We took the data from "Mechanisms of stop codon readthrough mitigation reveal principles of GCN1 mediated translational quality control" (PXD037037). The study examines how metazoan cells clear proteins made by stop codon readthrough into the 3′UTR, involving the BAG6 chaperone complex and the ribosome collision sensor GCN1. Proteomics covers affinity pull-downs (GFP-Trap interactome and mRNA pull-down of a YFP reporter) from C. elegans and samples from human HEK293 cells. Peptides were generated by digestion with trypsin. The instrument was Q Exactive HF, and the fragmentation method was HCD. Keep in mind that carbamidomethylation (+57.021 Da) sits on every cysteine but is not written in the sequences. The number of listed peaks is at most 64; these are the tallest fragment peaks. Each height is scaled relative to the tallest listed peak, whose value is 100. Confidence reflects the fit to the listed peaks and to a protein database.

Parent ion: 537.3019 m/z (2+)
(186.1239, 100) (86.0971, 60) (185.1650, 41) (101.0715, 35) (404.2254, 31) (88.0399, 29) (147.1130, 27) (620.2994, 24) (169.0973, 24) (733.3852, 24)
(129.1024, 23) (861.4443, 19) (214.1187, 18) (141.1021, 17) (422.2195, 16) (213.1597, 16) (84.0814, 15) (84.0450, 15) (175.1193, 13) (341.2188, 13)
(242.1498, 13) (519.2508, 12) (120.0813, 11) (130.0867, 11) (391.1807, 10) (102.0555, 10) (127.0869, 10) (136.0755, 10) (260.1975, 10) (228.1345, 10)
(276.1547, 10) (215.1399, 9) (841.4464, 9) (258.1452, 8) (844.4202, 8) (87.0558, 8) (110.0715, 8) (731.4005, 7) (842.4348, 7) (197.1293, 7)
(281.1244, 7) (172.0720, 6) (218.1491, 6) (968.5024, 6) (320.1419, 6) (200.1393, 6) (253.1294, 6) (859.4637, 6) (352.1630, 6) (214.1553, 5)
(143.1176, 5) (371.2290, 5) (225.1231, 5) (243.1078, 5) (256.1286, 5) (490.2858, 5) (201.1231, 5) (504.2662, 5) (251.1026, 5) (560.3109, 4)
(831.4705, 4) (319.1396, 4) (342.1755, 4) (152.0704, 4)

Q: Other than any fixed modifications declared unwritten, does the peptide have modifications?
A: None.

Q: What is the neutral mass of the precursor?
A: 1072.589 Da = 2 × (m/z − 1.00728).

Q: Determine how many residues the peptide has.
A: 10 residues.

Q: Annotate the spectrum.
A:
| m/z | ion |
|---|---|
| 175.12 | y1 +R |
| 404.23 | y4 +GAT |
| 519.25 | y5 +D |
| 620.30 | y6 +T |
| 733.39 | y7 +L |
| 861.44 | y8 +Q |
| 213.16 | b2 +VL |
| 341.22 | b3 +Q |
| 844.42 | y8-NH3 |
| 422.22 | y8-H2O 2+ |
| 185.17 | a2 |
| 84.05 | Imm-Q-NH3 |
| 86.10 | Imm-L/I |
| 88.04 | Imm-D |
| 101.07 | Imm-Q |

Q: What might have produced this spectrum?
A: VLQLTDGATR (99%)

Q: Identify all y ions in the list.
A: y1, y4, y5, y6, y7 and y8.

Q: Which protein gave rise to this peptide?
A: MICOS complex subunit MIC60-2 (immt-2, Q9XXN2, Caenorhabditis elegans), residues 609 to 618.

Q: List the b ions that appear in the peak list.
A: b2 and b3.